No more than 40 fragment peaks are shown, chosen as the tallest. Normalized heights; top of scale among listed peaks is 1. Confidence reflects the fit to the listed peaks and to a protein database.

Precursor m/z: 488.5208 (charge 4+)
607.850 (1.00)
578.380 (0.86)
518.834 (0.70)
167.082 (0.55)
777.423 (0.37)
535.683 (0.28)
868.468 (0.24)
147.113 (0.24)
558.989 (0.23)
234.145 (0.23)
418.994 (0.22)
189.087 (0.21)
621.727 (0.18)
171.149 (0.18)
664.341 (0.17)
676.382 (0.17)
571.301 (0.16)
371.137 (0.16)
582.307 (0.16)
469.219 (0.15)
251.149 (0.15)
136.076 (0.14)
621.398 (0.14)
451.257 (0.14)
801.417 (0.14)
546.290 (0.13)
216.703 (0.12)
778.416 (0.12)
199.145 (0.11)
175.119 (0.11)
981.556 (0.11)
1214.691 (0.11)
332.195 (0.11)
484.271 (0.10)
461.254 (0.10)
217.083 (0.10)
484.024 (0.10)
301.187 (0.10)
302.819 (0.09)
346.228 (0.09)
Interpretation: QMQVLHPAARMLVELSK
How sure: fairly confident
Lower-ranked matches: -
PTMs: none
Formula: C85H147N25O23S2
Intensity explained: 29%
Bonds covered: 4 of 16
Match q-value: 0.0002
Protein's organism: Mus musculus
Measured neutral mass: 1950.054 Da
Peaks accounted for:
607.850 (1.00) <y11²⁺>
578.380 (0.86) <unassigned>
518.834 (0.70) <unassigned>
167.082 (0.55) <unassigned>
777.423 (0.37) <unassigned>
535.683 (0.28) <unassigned>
868.468 (0.24) <unassigned>
147.113 (0.24) <y1>
558.989 (0.23) <unassigned>
234.145 (0.23) <y2>
418.994 (0.22) <unassigned>
189.087 (0.21) <unassigned>
621.727 (0.18) <unassigned>
171.149 (0.18) <unassigned>
664.341 (0.17) <unassigned>
676.382 (0.17) <y12²⁺>
571.301 (0.16) <unassigned>
371.137 (0.16) <b3-NH3>
582.307 (0.16) <b5-H2O>
469.219 (0.15) <b4-H2O>
251.149 (0.15) <unassigned>
136.076 (0.14) <unassigned>
621.398 (0.14) <unassigned>
451.257 (0.14) <y12³⁺>
801.417 (0.14) <unassigned>
546.290 (0.13) <unassigned>
216.703 (0.12) <unassigned>
778.416 (0.12) <unassigned>
199.145 (0.11) <unassigned>
175.119 (0.11) <unassigned>
981.556 (0.11) <unassigned>
1214.691 (0.11) <y11>
332.195 (0.11) <unassigned>
484.271 (0.10) <p-H2O⁴⁺+i>
461.254 (0.10) <unassigned>
217.083 (0.10) <unassigned>
484.024 (0.10) <p-H2O⁴⁺>
301.187 (0.10) <unassigned>
302.819 (0.09) <unassigned>
346.228 (0.09) <unassigned>

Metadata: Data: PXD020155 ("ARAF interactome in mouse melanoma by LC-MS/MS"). Origin (species): Mus musculus. Recorded for this sample: strain: NRAS-mutated mouse melanoma cells; material: cultured melanoma cells; medium: HAM F-12 with 10% fetal bovine serum; extract: anti-ARAF immunoprecipitation, on-bead tryptic digest. Enzyme: trypsin. The mass spectrometer used was Q Exactive HF-X, with HCD as the fragmentation method.